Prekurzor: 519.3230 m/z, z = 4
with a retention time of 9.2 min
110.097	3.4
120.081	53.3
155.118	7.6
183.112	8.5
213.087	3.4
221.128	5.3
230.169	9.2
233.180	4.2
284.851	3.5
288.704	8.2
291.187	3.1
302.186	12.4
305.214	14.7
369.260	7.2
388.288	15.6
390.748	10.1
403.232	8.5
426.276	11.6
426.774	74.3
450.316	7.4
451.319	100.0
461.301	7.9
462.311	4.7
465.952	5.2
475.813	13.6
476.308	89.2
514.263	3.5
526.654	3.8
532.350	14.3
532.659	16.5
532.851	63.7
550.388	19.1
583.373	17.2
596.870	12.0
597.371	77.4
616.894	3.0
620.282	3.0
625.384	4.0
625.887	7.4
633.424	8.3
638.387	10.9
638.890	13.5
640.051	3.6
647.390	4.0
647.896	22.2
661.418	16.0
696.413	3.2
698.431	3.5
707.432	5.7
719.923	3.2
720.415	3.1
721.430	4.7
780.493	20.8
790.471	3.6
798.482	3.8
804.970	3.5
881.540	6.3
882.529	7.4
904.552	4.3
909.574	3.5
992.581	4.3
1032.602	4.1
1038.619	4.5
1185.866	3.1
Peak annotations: 120.08 [immonium F]; 155.12 [int. T[Dehydrated]V-28]; 183.11 [int. T[Dehydrated]V]; 305.21 [intact tag]; 369.26 [b1^2]; 390.75 [y4^2]; 426.77 [b2^2]; 451.32 [y1]; 476.31 [b3^2]; 532.85 [b4^2]; 550.39 [y2]; 597.37 [b5^2]; 633.42 [y3]; 638.89 [b6-18^2]; 647.90 [b6^2]; 721.43 [b7^2]; 780.49 [y4]; 881.54 [y5]; 992.58 [y6-18]
Possible peptides:
1) [TMTpro]-K[TMTpro]DVLETFT[Dehydrated]VK[TMTpro] (prob. 90%)
Theoretical neutral mass: 2073.2656 Da
Precursor mass error: -1.3 ppm
Intensity explained: 67%
Protein match: CD9 antigen (CD9, P21926)
Protein positions: 170-179
Order not fixed by the main ion series: none

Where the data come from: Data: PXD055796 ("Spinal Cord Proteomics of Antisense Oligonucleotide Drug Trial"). The sample is from Homo sapiens. Sample conditions: run type: fraction series; material: spinal cord tissue; extract: high-pH reversed-phase peptide fraction; fraction: 24. Proteolysis was carried out with trypsin. Fragment spectra were generated by HCD and measured on Orbitrap Astral.